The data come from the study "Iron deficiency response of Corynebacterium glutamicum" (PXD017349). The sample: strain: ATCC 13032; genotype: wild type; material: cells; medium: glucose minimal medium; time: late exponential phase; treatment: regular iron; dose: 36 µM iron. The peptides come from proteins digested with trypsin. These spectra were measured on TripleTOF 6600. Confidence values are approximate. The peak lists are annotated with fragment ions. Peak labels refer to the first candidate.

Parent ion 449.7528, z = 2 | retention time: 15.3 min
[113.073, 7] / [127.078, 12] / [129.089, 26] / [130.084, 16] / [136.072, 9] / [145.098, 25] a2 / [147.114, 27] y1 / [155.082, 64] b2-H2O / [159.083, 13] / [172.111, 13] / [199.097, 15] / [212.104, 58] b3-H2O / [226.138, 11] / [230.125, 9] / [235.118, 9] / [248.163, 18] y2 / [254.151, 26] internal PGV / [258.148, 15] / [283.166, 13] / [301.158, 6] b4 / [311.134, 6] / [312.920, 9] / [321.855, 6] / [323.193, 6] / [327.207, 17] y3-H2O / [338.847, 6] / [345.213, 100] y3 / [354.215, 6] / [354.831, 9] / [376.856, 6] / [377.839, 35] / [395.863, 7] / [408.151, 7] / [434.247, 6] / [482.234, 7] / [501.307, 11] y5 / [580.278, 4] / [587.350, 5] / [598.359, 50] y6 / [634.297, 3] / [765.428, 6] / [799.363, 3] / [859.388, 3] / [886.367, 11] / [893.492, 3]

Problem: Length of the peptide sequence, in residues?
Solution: 10 residues long.

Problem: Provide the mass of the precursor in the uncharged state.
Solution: The value is 897.491 Da, the product of (m/z − 1.00728) and 2.

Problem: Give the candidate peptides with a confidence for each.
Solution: ATGAPGVPTK (prob. 99%)

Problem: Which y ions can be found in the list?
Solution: y1, y2, y3, y5 and y6.

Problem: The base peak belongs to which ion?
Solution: It is y3 at m/z 345.213: the last 3 residues (PTK), charge 1+.

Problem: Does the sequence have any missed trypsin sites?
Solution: There are none.

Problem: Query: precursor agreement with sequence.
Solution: The deviation from the calculated m/z of 449.7533 is -1.0 ppm.